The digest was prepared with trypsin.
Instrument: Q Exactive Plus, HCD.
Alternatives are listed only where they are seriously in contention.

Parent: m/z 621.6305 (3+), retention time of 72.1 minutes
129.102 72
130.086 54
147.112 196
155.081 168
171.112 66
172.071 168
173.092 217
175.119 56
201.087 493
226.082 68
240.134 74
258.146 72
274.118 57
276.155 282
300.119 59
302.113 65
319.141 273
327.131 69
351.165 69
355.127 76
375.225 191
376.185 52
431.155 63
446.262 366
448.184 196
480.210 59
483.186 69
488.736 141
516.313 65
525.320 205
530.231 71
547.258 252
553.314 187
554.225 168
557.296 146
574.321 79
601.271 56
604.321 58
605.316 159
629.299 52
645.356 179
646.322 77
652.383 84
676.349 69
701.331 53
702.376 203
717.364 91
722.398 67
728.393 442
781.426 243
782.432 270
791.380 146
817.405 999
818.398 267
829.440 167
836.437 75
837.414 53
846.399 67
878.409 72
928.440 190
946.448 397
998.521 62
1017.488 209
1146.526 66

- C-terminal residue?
  Lysine, i.e. K.

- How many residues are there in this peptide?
  Its length is 18 residues.

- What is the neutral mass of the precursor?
  1861.870 Da. Working: subtract the proton mass 1.00728 from the m/z, then multiply by 3.

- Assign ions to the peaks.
    147.112 y1 +K
  276.155 y2 +E
  375.225 y3 +V
  446.262 y4 +A
  574.321 y5 +Q
  645.356 y6 +A
  702.376 y7 +G
  817.405 y8 +N(+0.98)
  946.448 y9 +E
  1017.488 y10 +A
  1146.526 y11 +E
  172.071 b2 +NG
  319.141 b3 +F
  448.184 b4 +E
  547.258 b5 +V
  646.322 b6 +V
  717.364 b7 +A
  846.399 b8 +E
  129.102 y1-H2O
  130.086 y1-NH3
  258.146 y2-H2O
  557.296 y5-NH3
  928.440 y9-H2O
  837.414 y16-H2O++
  302.113 b3-NH3
  431.155 b4-NH3
  530.231 b5-NH3
  629.299 b6-NH3
  171.112 internal VA
  173.092 internal AE-CO
  201.087 internal AE
  376.185 internal FEV

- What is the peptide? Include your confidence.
  1. NGFEVVAEAEN(+0.98)GAQAVEK (firm)

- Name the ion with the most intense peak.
  m/z 817.405 is labelled y8, which refers to the last 8 residues (NGAQAVEK), charge 1+.

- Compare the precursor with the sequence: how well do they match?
  From the calculated m/z, 621.6304, an error of +0.2 ppm follows.